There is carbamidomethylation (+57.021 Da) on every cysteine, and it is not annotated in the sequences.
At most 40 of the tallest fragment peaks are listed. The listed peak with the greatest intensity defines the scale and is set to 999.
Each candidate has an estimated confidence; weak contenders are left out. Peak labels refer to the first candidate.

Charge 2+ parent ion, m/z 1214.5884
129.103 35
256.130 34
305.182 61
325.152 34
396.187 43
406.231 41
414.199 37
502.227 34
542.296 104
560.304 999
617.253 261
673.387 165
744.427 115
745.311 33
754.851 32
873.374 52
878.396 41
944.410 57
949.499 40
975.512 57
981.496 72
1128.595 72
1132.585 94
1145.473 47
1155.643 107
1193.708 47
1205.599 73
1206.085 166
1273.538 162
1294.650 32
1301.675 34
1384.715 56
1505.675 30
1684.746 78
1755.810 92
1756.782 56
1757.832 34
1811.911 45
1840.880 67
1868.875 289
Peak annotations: y(3)+ at 305.182 | y(4)+ at 406.231 | y(6)+ at 560.304 | y(7)+ at 673.387 | y(8)+ at 744.427 | y(12)+ at 1155.643 | y(18)+ at 1811.911 | b(4)+ at 502.227 | b(5)+ at 617.253 | b(6)+ at 745.311 | b(7)+ at 873.374 | b(8)+ at 944.410 | b(10)+ at 1145.473 | b(11)+ at 1273.538 | b(15)+ at 1684.746 | b(16)+ at 1755.810 | b(16)++ at 878.396 | b(17)+ at 1868.875 | y(1)-H2O+ at 129.103 | y(6)-H2O+ at 542.296 | a(17)+ at 1840.880 | precursor-H2O++ at 1205.599 | precursor-NH3++ at 1206.085 | internal PGT at 256.130 | internal PGTSA at 414.199
Call: SREEDQQASNQPNSIALPGTSAK (99%)
Mods: none; Formula: C98H162N32O40; Calculated monoisotopic mass: 2427.1626 Da; Explained intensity: 81%; Bond coverage: 12 of 22; Order taken from the database: S1-E4, S9-N10, P12-I15, P18-G19, S21-K23

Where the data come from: The biological source of the sample is Homo sapiens. The sample: material: cultured cells; method: SILAC triplex (light, medium, heavy), Q Exactive HCD DDA; mixed cell types: embryonic stem cells, embryonic stem cell-derived MSC, bone marrow-derived MSC; extract: chromatin-bound protein fraction; fraction: 2. The sample was digested using trypsin. Fragmentation: HCD.